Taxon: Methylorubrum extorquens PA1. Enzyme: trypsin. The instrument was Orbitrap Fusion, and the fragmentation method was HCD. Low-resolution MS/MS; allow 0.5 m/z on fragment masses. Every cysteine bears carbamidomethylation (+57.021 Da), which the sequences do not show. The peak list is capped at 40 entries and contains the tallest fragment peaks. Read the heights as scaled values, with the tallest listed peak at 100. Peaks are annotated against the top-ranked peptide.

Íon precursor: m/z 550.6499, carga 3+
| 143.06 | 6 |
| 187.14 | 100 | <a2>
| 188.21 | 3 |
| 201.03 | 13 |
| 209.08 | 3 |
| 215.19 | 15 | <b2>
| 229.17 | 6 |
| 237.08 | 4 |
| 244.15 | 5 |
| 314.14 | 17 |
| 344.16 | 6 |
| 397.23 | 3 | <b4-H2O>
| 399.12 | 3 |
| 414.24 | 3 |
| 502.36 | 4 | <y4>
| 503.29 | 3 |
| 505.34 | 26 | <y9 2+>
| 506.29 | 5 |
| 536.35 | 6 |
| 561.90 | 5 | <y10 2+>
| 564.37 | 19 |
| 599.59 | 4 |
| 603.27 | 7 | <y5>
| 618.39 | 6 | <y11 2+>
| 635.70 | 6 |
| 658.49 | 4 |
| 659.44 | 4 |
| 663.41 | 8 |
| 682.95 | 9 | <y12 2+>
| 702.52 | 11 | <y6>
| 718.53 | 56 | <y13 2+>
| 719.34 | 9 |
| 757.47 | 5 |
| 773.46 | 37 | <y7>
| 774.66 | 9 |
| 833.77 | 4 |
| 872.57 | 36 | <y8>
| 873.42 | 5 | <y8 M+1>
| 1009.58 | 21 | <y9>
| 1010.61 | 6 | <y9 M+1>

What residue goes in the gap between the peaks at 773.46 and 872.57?
The peaks are 99.11 apart, matching valine (V) with residue mass 99.07.

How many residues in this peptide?
A total of 15 residues.

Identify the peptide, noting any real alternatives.
TLAELIHVAVTQAQR (firm)